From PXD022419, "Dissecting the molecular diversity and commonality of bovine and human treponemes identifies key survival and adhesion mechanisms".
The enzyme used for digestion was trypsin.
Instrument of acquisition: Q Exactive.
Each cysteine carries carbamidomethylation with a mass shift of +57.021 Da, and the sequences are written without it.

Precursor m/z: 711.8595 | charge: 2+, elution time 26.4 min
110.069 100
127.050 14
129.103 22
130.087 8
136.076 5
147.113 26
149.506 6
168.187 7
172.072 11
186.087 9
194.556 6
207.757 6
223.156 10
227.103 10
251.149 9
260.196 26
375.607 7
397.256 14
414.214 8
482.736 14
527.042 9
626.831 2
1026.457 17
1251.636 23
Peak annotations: {"H immonium": 110.069, "y1-18": 129.103, "y1-17": 130.087, "Y immonium": 136.076, "y1": 147.113, "b2": 172.072, "internal HI-28": 223.156, "internal PE": 227.103, "internal HI": 251.149, "y2": 260.196, "y3": 397.256, "internal LYH": 414.214, "b9": 1026.457, "y10": 1251.636}
Rank 1: GNPENHTLYHIK [highly likely, 90%]
Intensity explained: 78%; Backbone bonds with an ion: 4 of 11; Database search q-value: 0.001; Protein: Guanylate cyclase domain-containing protein (HMPREF9195_01985, A0AA87TE43)